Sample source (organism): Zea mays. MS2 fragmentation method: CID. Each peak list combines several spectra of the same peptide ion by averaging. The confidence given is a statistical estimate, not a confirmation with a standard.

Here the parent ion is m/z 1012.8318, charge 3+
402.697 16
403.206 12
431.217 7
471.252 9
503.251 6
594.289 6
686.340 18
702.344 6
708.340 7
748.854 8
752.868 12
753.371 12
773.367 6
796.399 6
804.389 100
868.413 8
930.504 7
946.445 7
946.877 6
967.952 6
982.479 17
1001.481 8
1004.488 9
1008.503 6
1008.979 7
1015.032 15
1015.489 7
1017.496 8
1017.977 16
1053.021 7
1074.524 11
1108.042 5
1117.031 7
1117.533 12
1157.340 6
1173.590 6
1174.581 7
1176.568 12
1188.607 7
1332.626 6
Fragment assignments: {"402.697": "y8 2+", "471.252": "b5", "594.289": "y12 2+", "686.340": "b7", "752.868": "y15 2+", "753.371": "y15 2+ iso1", "796.399": "y16 2+", "804.389": "y8", "868.413": "y18 2+", "967.952": "y20 2+", "1074.524": "y11", "1173.590": "b12", "1174.581": "b12 iso1"}
Call: SLAQAQSPFTAAQGSSPYGLAAQPPAYGSGR
How sure: good
Runners-up: nothing close
Modifications: none | Calculated mass: 3035.4737 Da | Matched intensity: 49% | Cleavages seen: 10 of 30